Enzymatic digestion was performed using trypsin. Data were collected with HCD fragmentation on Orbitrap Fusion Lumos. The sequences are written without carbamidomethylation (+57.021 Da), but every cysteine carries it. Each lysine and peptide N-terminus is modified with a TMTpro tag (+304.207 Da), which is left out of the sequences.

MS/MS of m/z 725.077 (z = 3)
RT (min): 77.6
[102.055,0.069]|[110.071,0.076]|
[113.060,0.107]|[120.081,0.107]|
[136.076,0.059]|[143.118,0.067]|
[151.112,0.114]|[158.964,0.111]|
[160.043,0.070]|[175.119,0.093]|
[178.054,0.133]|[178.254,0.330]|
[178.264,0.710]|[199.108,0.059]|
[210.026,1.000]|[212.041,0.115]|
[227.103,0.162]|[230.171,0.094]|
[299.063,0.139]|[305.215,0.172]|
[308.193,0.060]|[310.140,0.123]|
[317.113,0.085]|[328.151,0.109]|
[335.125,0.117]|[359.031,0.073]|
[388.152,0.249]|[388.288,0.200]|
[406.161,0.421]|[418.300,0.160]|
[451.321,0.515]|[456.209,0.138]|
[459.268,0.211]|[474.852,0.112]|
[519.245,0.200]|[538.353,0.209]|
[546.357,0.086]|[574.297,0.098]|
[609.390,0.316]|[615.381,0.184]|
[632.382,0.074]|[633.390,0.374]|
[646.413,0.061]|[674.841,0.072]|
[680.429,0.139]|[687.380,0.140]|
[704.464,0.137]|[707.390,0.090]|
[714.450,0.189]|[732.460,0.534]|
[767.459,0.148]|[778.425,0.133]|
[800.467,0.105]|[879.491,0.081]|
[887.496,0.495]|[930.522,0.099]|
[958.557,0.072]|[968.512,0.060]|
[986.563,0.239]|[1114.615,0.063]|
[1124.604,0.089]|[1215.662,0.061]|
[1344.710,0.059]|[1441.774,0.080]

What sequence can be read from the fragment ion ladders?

The 3+ precursor at m/z 725.077 corresponds to a neutral mass of 2172.209 Da.

y ladder from the C-terminus, baseline water + proton = 19.018:
y1 175.119: +156.101 = R
y? 459.268: +284.149 = a gap (could be Q + R, in either order)
y? 574.297: +115.029 = D
y? 687.380: +113.083 = L/I
y? 800.467: +113.087 = L/I
y? 887.496: +87.029 = S
y? 986.563: +99.067 = V
y? 1114.615: +128.052 = Q
y? 1215.662: +101.047 = T
y? 1344.710: +129.048 = E
y? 1441.774: +97.064 = P
From: last y ion; to: whole peptide (MH+); difference: 731.44 = unidentified residues

b series, read from the N-terminus, starting from a proton (1.007):
b1 418.300: +417.293 = L/I with the terminal +304.21
b2 546.357: +128.057 = Q
b3 633.390: +87.033 = S
b4 732.460: +99.070 = V
b6 958.557: +226.097 = a gap (could be E + P, in either order)

Putting the steps together: LQSVPETQVSLLD<gap 284.149>R. This is not a full sequence. Read L as L or I.

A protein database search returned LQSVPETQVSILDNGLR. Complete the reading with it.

NGL weighs 284.148, for the gap of 284.149.
Its calculated mass is 2172.207 Da, and the precursor gives 2172.209.

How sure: confident
Peak assignments:
102.055,E immonium
175.119,y(1)
305.215,cleaved tag
310.140,int PET-H2O
328.151,int PET
418.300,b(1)
456.209,int PETQ
459.268,y(4)
546.357,b(2)
574.297,y(5)
615.381,b(3)-H2O
633.390,b(3)
687.380,y(6)
704.464,a(4)
714.450,b(4)-H2O
732.460,b(4)
800.467,y(7)
887.496,y(8)
958.557,b(6)
986.563,y(9)
1114.615,y(10)
1215.662,y(11)
1344.710,y(12)
1441.774,y(13)